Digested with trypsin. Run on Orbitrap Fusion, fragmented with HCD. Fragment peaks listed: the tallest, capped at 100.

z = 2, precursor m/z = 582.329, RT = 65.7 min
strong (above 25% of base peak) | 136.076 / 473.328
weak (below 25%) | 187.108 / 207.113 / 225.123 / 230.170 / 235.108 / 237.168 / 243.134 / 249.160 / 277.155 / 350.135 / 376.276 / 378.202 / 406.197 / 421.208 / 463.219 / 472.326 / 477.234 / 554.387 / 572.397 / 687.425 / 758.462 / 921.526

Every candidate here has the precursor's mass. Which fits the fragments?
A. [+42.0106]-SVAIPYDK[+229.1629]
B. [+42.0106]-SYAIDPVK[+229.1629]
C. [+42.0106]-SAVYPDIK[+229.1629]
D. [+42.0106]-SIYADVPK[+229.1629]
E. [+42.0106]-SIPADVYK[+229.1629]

D
Match counts for b and y ions: 1 for A, 4 for B, 2 for C, 9 for D and 3 for E.

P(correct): 99%
Peak identities: y(1) at 376.276, y(2) at 473.328, y(3) at 572.397, y(4) at 687.425, y(5) at 758.462, y(6) at 921.526, b(2) at 243.134, b(3) at 406.197, b(4) at 477.234, y(3)-H2O at 554.387, b(2)-H2O at 225.123, a(3) at 378.202, int YA-CO at 207.113, int YA at 235.108, int IY-CO at 249.160, int IY at 277.155, int YAD at 350.135, int IYAD at 463.219, imm(Y) at 136.076, whole tag at 230.170